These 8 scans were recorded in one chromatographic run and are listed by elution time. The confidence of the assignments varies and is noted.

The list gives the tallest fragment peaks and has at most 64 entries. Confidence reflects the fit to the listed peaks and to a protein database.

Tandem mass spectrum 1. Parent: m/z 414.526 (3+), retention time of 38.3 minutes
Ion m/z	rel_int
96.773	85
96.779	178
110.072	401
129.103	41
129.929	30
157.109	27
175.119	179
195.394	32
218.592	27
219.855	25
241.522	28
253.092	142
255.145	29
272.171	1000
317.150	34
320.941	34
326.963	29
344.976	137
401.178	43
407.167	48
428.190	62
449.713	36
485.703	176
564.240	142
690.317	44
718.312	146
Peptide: YMETMKADPR, good
Modified residues: none
Elemental formula: C52H84N14O17S2
Bond coverage: 3 of 9
Source protein: tRNA uridine(34) hydroxylase (trhO, O31457)
Peak labels:
175.12	y1+
272.17	y2+
428.19	b7++
485.70	b8++
157.11	y1-H2O+
255.15	y2-NH3+

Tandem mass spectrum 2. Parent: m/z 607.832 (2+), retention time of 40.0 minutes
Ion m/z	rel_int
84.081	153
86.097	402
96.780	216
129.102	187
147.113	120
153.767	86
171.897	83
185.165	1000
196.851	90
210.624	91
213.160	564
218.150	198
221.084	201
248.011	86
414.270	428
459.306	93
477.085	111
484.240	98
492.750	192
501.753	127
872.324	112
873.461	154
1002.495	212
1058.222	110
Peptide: LVEC(+57.02)NGKPVAK, firm
Modified residues: carbamidomethylation on C4
Elemental formula: C52H91N15O16S
Bond coverage: 5 of 10
Source protein: Nicotinate phosphoribosyltransferase (pncB, Q8XDE8)
Peak labels:
147.11	y1+
218.15	y2+
414.27	y4+
873.46	y8+
1002.50	y9+
501.75	y9++
213.16	b2+
129.10	y1-H2O+
492.75	y9-H2O++
185.17	a2+
84.08	imm(K-NH3)
86.10	imm(L/I)

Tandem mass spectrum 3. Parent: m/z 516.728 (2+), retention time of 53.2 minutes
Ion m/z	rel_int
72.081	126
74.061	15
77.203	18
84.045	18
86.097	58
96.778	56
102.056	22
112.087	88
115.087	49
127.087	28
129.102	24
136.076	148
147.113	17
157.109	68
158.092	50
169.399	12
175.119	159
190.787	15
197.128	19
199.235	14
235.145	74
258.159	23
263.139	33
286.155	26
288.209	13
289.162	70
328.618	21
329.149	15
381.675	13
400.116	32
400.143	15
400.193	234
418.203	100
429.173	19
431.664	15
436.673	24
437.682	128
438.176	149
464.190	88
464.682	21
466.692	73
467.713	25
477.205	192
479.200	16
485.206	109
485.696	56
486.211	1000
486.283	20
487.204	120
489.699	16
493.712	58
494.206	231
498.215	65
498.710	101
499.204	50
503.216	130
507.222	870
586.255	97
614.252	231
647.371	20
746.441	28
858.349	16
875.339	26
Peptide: NSFHEGDAR, fair
Peak labels:
175.12	y1+
418.20	y4+
486.21	b4+
858.35	b8+
157.11	y1-H2O+
158.09	y1-NH3+
400.19	y4-H2O+
84.05	imm(E-H2O)
102.06	imm(E)
112.09	imm(R-NH3)

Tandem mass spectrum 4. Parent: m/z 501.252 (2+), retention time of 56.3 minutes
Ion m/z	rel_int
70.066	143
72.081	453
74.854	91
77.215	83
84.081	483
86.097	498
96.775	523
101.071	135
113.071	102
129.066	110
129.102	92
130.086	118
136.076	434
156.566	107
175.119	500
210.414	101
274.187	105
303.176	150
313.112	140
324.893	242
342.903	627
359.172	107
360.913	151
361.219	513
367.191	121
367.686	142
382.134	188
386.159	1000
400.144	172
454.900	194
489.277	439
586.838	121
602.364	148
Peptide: (-17.03)-QSGGSLQSVR, firm
Modified residues: cyclisation to pyroglutamate on the N-terminus
Elemental formula: C40H68N14O16
Bond coverage: 6 of 9
Source protein: Flagellar P-ring protein (flgI, P58203)
Peak labels:
175.12	y1+
274.19	y2+
361.22	y3+
489.28	y4+
602.36	y5+
313.11	b4+
400.14	b5+
382.13	b5-H2O+
72.08	imm(V)
86.10	imm(L/I)
101.07	imm(Q)

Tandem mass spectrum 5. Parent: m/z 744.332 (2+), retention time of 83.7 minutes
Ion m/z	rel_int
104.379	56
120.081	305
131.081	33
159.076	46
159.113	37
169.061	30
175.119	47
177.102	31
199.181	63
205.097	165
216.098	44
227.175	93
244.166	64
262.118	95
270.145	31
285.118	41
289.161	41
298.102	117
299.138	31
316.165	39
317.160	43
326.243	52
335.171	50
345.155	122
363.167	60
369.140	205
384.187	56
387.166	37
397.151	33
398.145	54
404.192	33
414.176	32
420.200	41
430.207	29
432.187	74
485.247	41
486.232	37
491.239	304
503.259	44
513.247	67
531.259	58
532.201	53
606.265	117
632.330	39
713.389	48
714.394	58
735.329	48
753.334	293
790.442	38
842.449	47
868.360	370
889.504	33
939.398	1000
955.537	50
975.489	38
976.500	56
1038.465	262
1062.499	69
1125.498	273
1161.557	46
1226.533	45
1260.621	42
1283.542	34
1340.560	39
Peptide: FGGTSVADFDAMNR, firm
Modified residues: none
Elemental formula: C63H94N18O22S
Bond coverage: 12 of 13
Source protein: Lysine-sensitive aspartokinase 3 (lysC, P08660)
Peak labels:
175.12	y1+
289.16	y2+
420.20	y3+
491.24	y4+
606.27	y5+
753.33	y6+
868.36	y7+
939.40	y8+
1038.47	y9+
1125.50	y10+
205.10	b2+
262.12	b3+
363.17	b4+
735.33	b8+
345.16	b4-H2O+
432.19	b5-H2O+
531.26	b6-H2O+
177.10	a2+
335.17	a4+
131.08	internal-GT-CO
159.08	internal-GT
216.10	internal-GGT
120.08	imm(F)

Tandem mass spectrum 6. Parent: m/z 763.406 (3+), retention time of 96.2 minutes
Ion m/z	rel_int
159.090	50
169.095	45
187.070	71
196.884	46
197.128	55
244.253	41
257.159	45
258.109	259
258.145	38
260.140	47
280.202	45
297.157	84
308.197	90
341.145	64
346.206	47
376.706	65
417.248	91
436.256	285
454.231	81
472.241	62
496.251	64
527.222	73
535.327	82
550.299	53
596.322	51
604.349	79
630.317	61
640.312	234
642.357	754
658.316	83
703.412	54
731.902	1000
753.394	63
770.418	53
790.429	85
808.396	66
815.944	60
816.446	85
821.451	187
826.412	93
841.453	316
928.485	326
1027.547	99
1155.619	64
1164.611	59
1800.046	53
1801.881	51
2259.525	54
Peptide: AGEITWPAPPIQVSAQPQAAQK, firm
Modified residues: none
Elemental formula: C103H162N28O31
Bond coverage: 12 of 21
Source protein: NAD(P) transhydrogenase subunit alpha (pntA, P07001)
Peak labels:
346.21	y3+
417.25	y4+
642.36	y6+
770.42	y7+
841.45	y8+
928.49	y9+
1027.55	y10+
1155.62	y11+
731.90	y14++
815.94	y16++
258.11	b3+
472.24	b5+
658.32	b6+
826.41	b8+
257.16	y2-H2O+
258.15	y2-NH3+
753.39	y7-NH3+
454.23	b5-H2O+
640.31	b6-H2O+
808.40	b8-H2O+
169.10	internal-PA
187.07	internal-GE
297.16	internal-AQP
308.20	internal-PPI
436.26	internal-PPIQ
496.25	internal-PQAAQ
535.33	internal-PPIQV
604.35	internal-PAPPIQ
159.09	imm(W)
816.45	y16++ M+1

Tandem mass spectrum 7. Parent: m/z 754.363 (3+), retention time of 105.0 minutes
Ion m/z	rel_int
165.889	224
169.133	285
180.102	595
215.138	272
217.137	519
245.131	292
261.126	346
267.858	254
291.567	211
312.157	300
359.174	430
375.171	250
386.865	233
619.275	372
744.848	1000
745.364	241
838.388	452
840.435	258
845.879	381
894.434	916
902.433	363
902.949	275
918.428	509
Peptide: IM(+15.99)NVLGEPVDMKGEIGEEER, tentative / IMNVLGEPVDM(+15.99)KGEIGEEER, tentative
Source protein: ATP synthase subunit beta (atpD, P0ABB6)
Peak labels, taking the likeliest candidate:
619.28	y5+
918.43	y8+
744.85	y13++
894.43	y16++
261.13	b2+
375.17	b3+
312.16	internal-PVD

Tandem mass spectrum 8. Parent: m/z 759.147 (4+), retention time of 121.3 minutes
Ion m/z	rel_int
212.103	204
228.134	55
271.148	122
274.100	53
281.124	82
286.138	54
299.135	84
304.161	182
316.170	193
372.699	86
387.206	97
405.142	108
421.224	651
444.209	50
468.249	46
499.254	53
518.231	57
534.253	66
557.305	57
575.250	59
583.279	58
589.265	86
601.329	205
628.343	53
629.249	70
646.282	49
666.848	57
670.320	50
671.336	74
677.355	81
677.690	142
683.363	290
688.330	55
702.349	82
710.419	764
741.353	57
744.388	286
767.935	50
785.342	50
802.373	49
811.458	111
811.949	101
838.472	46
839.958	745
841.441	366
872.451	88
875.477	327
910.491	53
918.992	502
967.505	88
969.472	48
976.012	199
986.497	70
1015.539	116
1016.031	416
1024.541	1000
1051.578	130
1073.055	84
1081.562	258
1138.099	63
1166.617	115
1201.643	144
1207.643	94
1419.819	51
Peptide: AIMASDLGLNPNSAGSDIRVPLPPLTEER, firm
Modified residues: none
Elemental formula: C130H217N37O44S
Bond coverage: 18 of 28
Source protein: Ribosome-recycling factor (frr, P0A807)
Peak labels:
304.16	y2+
534.25	y4+
744.39	y6+
372.70	y6++
841.44	y7+
421.22	y7++
1051.58	y9+
1419.82	y12+
710.42	y12++
767.94	y13++
839.96	y15++
875.48	y16++
918.99	y17++
976.01	y18++
1024.54	y19++
683.36	y19+++
1081.56	y20++
1138.10	y21++
1166.62	y22++
316.17	b3+
387.21	b4+
589.27	b6+
702.35	b7+
872.45	b9+
986.50	b10+
967.51	y18-NH3++
1015.54	y19-H2O++
1016.03	y19-NH3++
1073.06	y20-NH3++
741.35	b8-H2O+
969.47	b10-NH3+
212.10	internal-NP
228.13	internal-LN
281.12	internal-PNS-H2O
286.14	internal-DLG
299.14	internal-PNS
405.14	internal-MASD

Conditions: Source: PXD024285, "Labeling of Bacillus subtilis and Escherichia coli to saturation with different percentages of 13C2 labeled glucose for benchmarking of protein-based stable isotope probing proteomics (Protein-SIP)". The study's record names Escherichia coli and Bacillus subtilis subsp. subtilis 6051-HGW. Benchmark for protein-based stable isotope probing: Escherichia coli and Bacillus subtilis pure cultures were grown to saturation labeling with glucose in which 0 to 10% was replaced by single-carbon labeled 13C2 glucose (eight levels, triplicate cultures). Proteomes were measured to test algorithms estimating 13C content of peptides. Conditions of this sample: strain: K12; material: cells; medium: M9 minimal medium with glucose; treatment: glucose-2-13C labeling; dose: 0% 13C2 glucose (natural abundance). The proteins had been digested by trypsin. Instrument and fragmentation method: Q Exactive Plus, HCD.